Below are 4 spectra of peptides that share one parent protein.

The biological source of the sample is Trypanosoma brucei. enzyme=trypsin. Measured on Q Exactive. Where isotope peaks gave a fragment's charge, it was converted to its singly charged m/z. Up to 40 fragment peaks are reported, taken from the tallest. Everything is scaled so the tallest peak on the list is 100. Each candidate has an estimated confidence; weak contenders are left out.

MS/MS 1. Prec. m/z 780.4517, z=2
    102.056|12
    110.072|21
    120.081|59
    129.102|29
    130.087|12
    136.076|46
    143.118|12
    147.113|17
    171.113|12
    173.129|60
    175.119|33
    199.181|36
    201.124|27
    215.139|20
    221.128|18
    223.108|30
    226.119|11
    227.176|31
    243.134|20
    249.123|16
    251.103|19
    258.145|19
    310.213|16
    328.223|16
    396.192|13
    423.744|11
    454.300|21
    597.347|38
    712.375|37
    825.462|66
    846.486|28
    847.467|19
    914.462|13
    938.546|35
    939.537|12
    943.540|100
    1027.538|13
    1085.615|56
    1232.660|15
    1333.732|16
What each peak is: y7+ (825.462), F immonium (120.081), y9+ (1085.615), y5+ (597.347), y6+ (712.375), a2+ (199.181), y8+ (938.546), y1+ (175.119), b2+ (227.176), H immonium (110.072), internal-LT (215.139), internal-TF-CO (221.128), y11+ (1333.732), b3+ (328.223), b3-H2O+ (310.213), internal-TF (249.123), internal-TFF (396.192)
Top candidate: LLTFFILDTHALR
Probability: 99%
Next best: none in contention

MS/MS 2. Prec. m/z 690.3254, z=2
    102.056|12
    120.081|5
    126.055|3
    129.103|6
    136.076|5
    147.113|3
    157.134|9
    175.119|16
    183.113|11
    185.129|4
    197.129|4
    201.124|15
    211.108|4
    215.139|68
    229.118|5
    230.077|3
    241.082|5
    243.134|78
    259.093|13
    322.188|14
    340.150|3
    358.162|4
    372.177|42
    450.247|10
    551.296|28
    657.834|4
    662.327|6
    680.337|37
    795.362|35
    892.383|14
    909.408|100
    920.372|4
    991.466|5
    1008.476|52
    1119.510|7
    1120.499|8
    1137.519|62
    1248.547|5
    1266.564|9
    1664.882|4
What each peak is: y7+ (909.408), b2+ (243.134), a2+ (215.139), y9+ (1137.519), y8+ (1008.476), b3+ (372.177), y5+ (680.337), y6+ (795.362), y4+ (551.296), y1+ (175.119), internal-EV-CO (201.124), y7-NH3+ (892.383), y2+ (322.188), internal-EE (259.093), E immonium (102.056), y3+ (450.247), y10+ (1266.564), y9-NH3+ (1120.499), y9-H2O+ (1119.510), y5-H2O+ (662.327), F immonium (120.081), internal-EV (229.118), internal-EE-H2O (241.082), y10-H2O+ (1248.547), internal-EV-H2O (211.108), internal-EEV (358.162), internal-ND (230.077), internal-EEV-H2O (340.150)
Top candidate: LEEVNDETQFR
Probability: 99%
Next best: none in contention

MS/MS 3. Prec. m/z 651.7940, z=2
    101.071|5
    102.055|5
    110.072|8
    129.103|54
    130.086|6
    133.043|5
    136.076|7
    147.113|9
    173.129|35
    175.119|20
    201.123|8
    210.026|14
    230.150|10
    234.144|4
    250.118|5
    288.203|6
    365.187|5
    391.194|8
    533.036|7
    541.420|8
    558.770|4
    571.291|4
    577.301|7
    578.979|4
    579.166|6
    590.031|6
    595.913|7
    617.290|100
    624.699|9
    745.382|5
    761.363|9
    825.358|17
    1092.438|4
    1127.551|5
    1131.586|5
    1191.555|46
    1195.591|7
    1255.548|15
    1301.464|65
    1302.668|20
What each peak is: y1-H2O+ (129.103), a2+ (173.129), y7+ (825.358), y7-CH4SO+ (761.363), y1+ (147.113), b2+ (201.123), Y immonium (136.076), y1-NH3+ (130.086), Q immonium (101.071), y3+ (365.187), y2+ (234.144)
Top candidate: ISNYGM[Oxidation]QQMSK
Probability: 95%
Next best: none in contention

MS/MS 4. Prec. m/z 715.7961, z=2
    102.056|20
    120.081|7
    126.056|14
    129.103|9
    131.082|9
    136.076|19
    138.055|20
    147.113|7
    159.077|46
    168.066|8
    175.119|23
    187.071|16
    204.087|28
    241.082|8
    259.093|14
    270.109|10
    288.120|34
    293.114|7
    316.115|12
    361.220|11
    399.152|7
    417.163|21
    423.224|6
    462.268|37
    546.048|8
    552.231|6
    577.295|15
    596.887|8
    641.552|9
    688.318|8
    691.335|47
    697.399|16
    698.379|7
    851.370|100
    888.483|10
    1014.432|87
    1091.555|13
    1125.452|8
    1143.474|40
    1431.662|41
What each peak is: y7+ (851.370), y8+ (1014.432), y6+ (691.335), b2+ (159.077), y9+ (1143.474), y4+ (462.268), b3+ (288.120), y1+ (175.119), b4+ (417.163), E immonium (102.056), Y immonium (136.076), internal-GE (187.071), y5+ (577.295), internal-EE (259.093), internal-GEE (316.115), y3+ (361.220), b3-H2O+ (270.109), a2+ (131.082), internal-EE-H2O (241.082), b4-H2O+ (399.152), internal-EY (293.114)
Top candidate: TGEEYC[Carbamidomethyl]NDTSVR
Probability: 99%
Next best: none in contention

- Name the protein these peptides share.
  Paraflagellar rod component (Tb10.6k15.0810, Q38A18).

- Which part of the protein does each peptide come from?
  LLTFFILDTHALR (161-173), ISNYGMQQMSK (240-250), TGEEYCNDTSVR (470-481), LEEVNDETQFR (1042-1052).

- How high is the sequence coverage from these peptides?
  The peptides include 47 of the 1082 residues of the protein (4%).